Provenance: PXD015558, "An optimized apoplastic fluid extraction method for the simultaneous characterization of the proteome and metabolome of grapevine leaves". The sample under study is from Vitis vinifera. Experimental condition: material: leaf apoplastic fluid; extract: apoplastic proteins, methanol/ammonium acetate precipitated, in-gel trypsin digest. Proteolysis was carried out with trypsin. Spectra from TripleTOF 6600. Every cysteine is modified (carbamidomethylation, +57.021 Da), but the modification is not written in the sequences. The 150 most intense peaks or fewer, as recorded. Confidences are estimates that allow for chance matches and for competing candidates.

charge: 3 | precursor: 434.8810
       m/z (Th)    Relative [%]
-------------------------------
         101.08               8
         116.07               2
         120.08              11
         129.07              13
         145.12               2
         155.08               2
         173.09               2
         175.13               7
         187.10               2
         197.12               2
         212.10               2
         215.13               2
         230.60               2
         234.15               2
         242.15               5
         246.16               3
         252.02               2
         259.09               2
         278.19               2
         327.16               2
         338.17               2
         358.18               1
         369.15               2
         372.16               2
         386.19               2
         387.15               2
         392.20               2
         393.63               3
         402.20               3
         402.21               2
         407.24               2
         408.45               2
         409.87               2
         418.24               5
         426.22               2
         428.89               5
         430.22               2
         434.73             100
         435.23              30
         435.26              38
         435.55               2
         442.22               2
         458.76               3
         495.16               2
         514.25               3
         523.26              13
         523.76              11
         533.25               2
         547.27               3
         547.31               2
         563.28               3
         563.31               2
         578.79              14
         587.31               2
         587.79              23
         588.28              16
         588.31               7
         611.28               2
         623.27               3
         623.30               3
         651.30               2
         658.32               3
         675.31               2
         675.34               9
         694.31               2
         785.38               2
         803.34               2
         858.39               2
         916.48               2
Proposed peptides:
* GAEELQQEKDR, 99%
Modifications: none
Elemental formula: C52H87N17O22
Mass error: +0.0 ppm
Backbone bonds with an ion: 8 of 10
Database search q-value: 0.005
Neutral mass: 1301.621 Da
Termini: one end was not made by the enzyme
Peaks accounted for: y9(2+) 587.79, y9(2+) iso1 588.28, y9-H2O(2+) 578.79, b2 129.07, y8(2+) 523.26, y8(2+) iso1 523.76, y5 675.34, y3 418.24, y6(2+) 402.20, y8-H2O(2+) 514.25, y4 547.27, y10(2+) 623.30, y5-NH3 658.32, int(EE) 259.09, y5(2+) 338.17, b4 387.15, b6-NH3 611.28, y6-H2O 785.38, y7 916.48